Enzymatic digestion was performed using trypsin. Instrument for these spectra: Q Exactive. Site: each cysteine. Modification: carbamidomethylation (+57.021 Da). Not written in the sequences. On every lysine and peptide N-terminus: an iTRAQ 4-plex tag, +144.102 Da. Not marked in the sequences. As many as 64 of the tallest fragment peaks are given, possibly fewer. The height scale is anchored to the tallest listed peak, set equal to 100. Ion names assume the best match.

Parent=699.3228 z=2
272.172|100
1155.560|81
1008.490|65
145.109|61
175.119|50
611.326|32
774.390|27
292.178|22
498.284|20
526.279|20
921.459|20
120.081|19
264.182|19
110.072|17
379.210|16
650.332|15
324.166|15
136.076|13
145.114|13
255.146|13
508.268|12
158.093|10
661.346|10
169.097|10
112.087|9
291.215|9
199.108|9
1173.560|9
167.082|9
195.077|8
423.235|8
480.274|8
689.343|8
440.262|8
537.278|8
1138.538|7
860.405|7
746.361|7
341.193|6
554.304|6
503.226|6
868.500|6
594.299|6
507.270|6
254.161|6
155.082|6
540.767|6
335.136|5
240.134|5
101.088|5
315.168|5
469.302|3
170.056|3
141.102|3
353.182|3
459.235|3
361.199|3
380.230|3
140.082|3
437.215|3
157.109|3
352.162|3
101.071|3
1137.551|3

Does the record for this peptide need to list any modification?
Yes. To be listed: phosphorylation on S8.

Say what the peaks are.
y1 at 175.119, y2 at 272.172, b1 at 292.178, b2 at 379.210, b3 at 526.279, b4 at 689.343, b5 at 746.361, b6 at 860.405, y1-H2O at 157.109, y1-NH3 at 158.093, y2-H2O at 254.161, y2-NH3 at 255.146, y3-H3PO4 at 341.193, y4-H3PO4 at 440.262, y5-H3PO4 at 554.304, y6-H3PO4 at 611.326, y7-H3PO4 at 774.390, y8-H3PO4 at 921.459, y9-H3PO4 at 1008.490, b2-H2O at 361.199, b3-H2O at 508.268, a1 at 264.182, a3 at 498.284, a4 at 661.346, p-H3PO4^2 at 650.332, internal YGN at 335.136, immonium R-NH3 at 112.087, immonium F at 120.081, immonium Y at 136.076, cleaved tag at 145.109

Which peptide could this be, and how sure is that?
{"FSFYGNVS[Phospho]PR": "99%"}

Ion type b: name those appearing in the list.
b1, b2, b3, b4, b5 and b6.

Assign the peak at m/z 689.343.
That's b4 at m/z 689.343, in other words the first 4 residues (FSFY), charge 1+.

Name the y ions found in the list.
y1 and y2.

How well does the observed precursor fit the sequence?
The expected m/z is 699.3222, making the error +0.9 ppm.